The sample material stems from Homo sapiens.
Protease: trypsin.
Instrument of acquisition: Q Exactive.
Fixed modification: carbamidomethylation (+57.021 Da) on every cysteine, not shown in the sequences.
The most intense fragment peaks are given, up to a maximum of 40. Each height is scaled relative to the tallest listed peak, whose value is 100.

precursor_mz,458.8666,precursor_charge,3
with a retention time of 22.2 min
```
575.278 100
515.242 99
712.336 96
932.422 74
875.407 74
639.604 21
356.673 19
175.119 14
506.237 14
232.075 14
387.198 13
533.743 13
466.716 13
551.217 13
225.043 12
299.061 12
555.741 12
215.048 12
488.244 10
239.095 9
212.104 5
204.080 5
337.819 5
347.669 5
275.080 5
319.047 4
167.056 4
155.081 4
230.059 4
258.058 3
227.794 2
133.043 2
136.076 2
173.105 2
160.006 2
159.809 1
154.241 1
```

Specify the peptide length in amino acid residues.
Peptide length = 12 residues.

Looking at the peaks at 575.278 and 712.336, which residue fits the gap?
The residue mass of histidine (H) is 137.059, which matches the gap of 137.058.

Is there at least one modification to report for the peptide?
No, nothing to report.

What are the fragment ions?
- 133.043: immonium C(cam)
- 136.076: immonium Y
- 155.081: int(PG)
- 175.119: y1
- 204.080: a2
- 212.104: int(NP)
- 232.075: b2
- 275.080: int(CN)
- 347.669: y6-H2O^2
- 356.673: y6^2
- 387.198: y3
- 466.716: y8^2
- 488.244: y4
- 506.237: y9-H2O^2
- 515.242: y9^2
- 575.278: y5
- 712.336: y6
- 875.407: y7
- 932.422: y8

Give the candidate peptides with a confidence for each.
1. ACNPGYHSTPDR, 0.99

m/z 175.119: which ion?
Identity of m/z 175.119: y1 - the last residue (R), charge 1+.

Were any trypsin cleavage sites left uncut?
No site was missed.

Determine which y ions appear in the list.
y1, y3, y4, y5, y6, y7, y8 and y9.